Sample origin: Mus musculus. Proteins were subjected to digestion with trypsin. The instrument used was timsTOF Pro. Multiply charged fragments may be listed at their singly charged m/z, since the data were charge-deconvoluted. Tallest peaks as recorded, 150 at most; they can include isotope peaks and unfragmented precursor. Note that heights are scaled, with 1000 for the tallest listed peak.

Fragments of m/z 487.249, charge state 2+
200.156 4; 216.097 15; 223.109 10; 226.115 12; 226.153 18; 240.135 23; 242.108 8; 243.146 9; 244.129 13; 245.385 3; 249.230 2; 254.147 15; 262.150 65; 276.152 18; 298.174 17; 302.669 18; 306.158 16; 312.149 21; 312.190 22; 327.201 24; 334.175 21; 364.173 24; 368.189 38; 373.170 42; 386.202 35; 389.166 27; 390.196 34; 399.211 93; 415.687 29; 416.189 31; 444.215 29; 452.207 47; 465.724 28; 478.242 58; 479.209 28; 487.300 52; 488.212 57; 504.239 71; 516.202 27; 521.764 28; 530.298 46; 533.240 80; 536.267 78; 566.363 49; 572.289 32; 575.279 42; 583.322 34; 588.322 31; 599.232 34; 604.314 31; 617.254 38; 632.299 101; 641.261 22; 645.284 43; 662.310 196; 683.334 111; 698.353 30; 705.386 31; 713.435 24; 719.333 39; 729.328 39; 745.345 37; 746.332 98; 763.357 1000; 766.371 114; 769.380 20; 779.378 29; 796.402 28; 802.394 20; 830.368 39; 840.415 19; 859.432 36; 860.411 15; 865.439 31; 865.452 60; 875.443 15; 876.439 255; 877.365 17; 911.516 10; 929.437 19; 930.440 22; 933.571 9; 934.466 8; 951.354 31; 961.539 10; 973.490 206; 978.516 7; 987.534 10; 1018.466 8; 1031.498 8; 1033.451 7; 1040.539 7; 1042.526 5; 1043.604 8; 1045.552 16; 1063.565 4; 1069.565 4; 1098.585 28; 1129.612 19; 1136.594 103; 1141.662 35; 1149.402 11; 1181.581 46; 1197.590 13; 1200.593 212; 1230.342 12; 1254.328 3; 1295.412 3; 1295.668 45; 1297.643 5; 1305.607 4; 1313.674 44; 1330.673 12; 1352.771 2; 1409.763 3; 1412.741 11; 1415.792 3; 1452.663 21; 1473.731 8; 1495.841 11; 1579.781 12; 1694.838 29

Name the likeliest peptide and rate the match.
PITSANNEK (0.99)

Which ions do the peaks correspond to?
276.152 y2 | 390.196 y3 | 504.239 y4 | 575.279 y5 | 662.310 y6 | 763.357 y7 | 876.439 y8 | 312.190 b3 | 698.353 b7 | 373.170 y3-NH3 | 645.284 y6-NH3 | 745.345 y7-H2O | 746.332 y7-NH3 | 478.242 precursor-H2O++ | 973.490 precursor

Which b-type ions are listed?
b3 and b7.

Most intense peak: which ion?
The ion y7 accounts for m/z 763.357: the last 7 residues (TSANNEK), charge 1+.

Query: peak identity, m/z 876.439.
Peak at m/z 876.439, assigned y8: the last 8 residues (ITSANNEK), charge 1+.